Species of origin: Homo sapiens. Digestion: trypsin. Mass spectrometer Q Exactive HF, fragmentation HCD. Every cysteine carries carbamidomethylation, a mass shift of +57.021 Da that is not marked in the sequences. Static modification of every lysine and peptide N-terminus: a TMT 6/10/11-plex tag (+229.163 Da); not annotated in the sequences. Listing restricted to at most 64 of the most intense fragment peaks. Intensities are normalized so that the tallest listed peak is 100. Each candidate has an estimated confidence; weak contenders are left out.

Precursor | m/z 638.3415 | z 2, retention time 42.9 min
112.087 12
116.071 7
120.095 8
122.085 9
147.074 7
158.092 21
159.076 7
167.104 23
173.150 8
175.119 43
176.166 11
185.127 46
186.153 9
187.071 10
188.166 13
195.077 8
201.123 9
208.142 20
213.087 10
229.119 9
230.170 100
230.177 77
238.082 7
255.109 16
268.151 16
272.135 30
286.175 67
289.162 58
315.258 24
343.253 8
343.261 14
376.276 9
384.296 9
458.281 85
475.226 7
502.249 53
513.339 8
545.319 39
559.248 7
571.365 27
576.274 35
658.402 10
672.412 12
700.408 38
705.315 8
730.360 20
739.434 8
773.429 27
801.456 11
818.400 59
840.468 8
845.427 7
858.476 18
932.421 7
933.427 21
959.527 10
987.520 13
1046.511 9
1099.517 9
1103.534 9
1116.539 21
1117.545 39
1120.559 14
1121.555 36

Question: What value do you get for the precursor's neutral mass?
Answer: 1274.668 Da, the result of (m/z minus 1.00728) times 2.

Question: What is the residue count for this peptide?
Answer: It has 9 residues.

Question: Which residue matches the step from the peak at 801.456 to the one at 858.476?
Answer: Gap 57.020: glycine (G), residue mass 57.021.

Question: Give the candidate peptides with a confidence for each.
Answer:
  IDLETGENR [confident]

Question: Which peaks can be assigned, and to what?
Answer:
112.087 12 imm. R-NH3
116.071 7 ?
120.095 8 ?
122.085 9 ?
147.074 7 ?
158.092 21 y1-NH3
159.076 7 ?
167.104 23 ?
173.150 8 ?
175.119 43 y1
176.166 11 ?
185.127 46 ?
186.153 9 ?
187.071 10 ?
188.166 13 ?
195.077 8 ?
201.123 9 ?
208.142 20 ?
213.087 10 ?
229.119 9 ?
230.170 100 tag ion
230.177 77 ?
238.082 7 ?
255.109 16 ?
268.151 16 ?
272.135 30 y2-NH3
286.175 67 ?
289.162 58 y2
315.258 24 a1
343.253 8 b1
343.261 14 ?
376.276 9 ?
384.296 9 ?
458.281 85 b2
475.226 7 y4
502.249 53 ?
513.339 8 ?
545.319 39 ?
559.248 7 y5-NH3
571.365 27 b3
576.274 35 y5
658.402 10 ?
672.412 12 a4
700.408 38 b4
705.315 8 y6
730.360 20 ?
739.434 8 ?
773.429 27 ?
801.456 11 b5
818.400 59 y7
840.468 8 b6-H2O
845.427 7 ?
858.476 18 b6
932.421 7 ?
933.427 21 y8
959.527 10 a7
987.520 13 b7
1046.511 9 ?
1099.517 9 ?
1103.534 9 ?
1116.539 21 ?
1117.545 39 ?
1120.559 14 ?
1121.555 36 ?

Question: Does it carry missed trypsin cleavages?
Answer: Missed sites: 0.

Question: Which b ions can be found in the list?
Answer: b1, b2, b3, b4, b5, b6 and b7.

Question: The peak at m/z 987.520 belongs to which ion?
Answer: mz=987.520; ion=b7; description=the first 7 residues (IDLETGE), charge 1+